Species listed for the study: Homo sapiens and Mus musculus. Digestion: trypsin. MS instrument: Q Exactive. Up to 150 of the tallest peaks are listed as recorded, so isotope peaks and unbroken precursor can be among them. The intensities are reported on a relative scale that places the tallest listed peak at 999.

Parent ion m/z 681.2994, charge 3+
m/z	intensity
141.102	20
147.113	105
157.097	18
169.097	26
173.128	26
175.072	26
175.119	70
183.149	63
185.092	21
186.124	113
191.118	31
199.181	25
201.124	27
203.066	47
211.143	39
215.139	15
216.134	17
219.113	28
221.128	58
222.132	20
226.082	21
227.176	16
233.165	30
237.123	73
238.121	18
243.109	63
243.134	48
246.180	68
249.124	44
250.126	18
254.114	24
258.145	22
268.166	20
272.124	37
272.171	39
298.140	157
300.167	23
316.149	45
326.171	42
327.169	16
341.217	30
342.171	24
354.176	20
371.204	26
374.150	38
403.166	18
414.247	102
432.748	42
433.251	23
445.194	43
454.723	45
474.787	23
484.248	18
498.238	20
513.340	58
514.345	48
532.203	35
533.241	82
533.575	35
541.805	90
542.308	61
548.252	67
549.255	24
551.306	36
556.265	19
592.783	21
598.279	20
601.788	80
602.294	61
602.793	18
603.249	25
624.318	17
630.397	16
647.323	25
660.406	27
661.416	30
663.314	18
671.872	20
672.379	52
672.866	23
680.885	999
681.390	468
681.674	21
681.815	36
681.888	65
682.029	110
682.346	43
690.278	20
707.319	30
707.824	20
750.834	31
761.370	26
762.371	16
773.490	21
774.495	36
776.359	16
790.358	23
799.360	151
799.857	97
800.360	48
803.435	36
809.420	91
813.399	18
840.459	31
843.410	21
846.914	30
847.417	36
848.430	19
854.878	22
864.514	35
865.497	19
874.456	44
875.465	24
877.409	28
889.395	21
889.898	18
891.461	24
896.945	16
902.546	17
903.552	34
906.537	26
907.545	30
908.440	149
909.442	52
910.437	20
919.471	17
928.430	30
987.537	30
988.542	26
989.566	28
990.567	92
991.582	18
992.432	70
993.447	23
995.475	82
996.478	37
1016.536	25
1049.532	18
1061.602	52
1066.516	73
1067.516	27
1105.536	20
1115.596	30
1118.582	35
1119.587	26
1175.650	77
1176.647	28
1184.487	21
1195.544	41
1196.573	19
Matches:
- DSLEPSSMEASPEMHPAAR | highly likely
Mods: none; Molecular formula: C83H132N24O32S2; Error: -5.7 ppm; Intensity explained: 23%; Backbone bonds with an ion: 12 of 18; Neutral mass: 2040.876 Da
Interpreted peaks: y1 = 175.12 | y4 = 414.25 | y5 = 551.31 | y8 = 908.44 | y8++ = 454.72 | y9 = 995.48 | y9++ = 498.24 | y10 = 1066.52 | y11 = 1195.54 | y11++ = 598.28 | y13++ = 707.32 | y14++ = 750.83 | y15++ = 799.36 | b2 = 203.07 | b3 = 316.15 | b4 = 445.19 | y3-NH3 = 300.17 | y15-H2O++ = 790.36 | y16-H2O++ = 854.88 | b3-H2O = 298.14 | a2 = 175.07 | PSS-H2O internal = 254.11 | PSS internal = 272.12 | PSSM internal = 403.17 | PSSMEA internal = 603.25 | y13++ iso1 = 707.82 | y15++ iso1 = 799.86 | y15++ iso2 = 800.36 | y8 iso1 = 909.44 | y8 iso2 = 910.44 | y9 iso1 = 996.48 | y10 iso1 = 1067.52